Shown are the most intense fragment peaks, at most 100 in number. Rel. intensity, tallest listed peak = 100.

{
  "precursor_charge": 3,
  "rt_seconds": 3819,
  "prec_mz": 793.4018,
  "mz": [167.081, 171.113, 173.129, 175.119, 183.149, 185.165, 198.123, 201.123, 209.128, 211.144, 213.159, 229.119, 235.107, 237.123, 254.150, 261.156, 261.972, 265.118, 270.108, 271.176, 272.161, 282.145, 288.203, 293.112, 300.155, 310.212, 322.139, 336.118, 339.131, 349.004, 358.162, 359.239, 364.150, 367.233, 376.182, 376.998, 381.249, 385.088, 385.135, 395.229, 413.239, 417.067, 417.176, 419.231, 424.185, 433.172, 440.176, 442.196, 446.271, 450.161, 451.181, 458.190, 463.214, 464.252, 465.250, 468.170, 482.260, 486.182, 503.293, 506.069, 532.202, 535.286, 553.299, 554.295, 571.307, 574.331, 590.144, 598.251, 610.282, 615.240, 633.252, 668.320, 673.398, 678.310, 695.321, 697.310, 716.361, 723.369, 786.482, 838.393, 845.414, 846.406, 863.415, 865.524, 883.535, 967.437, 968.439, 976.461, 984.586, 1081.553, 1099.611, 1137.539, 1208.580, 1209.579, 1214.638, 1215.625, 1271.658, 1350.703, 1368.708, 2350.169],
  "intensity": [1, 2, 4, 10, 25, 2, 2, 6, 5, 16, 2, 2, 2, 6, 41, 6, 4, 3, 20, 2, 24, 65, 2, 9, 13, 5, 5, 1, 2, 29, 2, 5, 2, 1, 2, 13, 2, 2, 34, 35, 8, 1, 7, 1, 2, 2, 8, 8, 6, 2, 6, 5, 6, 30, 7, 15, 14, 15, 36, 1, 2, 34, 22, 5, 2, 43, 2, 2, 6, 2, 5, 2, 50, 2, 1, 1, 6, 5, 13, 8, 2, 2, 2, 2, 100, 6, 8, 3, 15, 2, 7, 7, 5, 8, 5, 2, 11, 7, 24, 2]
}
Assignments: y1 (175.119), y2 (288.203), y3 (359.239), y4 (446.271), y5 (503.293), y6 (574.331), y7 (673.398), y8 (786.482), y9 (883.535), y10 (984.586), y11 (1099.611), y12 (1214.638), y13 (1271.658), y14 (1368.708), b2 (300.155), b3 (413.239), b5 (571.307), b7 (863.415), y2-NH3 (271.176), y9-H2O (865.524), y14-H2O (1350.703), b2-H2O (282.145), b3-H2O (395.229), b4-H2O (482.260), b5-H2O (553.299), b6-H2O (716.361), a2 (272.161), internal VA (171.113), internal LS-CO (173.129), internal PI-CO (183.149), internal IV-CO (185.165), internal LS (201.123), internal PI (211.144), internal IV (213.159), internal AY (235.107), internal YE-CO (265.118), internal PGD (270.108), internal YE (293.112), internal PIV (310.212), internal SAY (322.139), internal AYE (364.150), internal PIVA (381.249), internal PGDD (385.135), internal FPGD (417.176), internal SAYE (451.181), internal PGDDT (486.182)
Sequence: [Carbamidomethyl]-ELLSAYEFPGDDTPIVAGSALR
ID confidence: 50%
Alternative assignments: E[Carbamidomethyl]LLSAYEFPGDDTPIVAGSALR 20%; something unlisted 30%
Precursor neutral mass: 2377.184 Da

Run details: Experimental condition: organism: Helicobacter pylori. The digest was prepared with trypsin.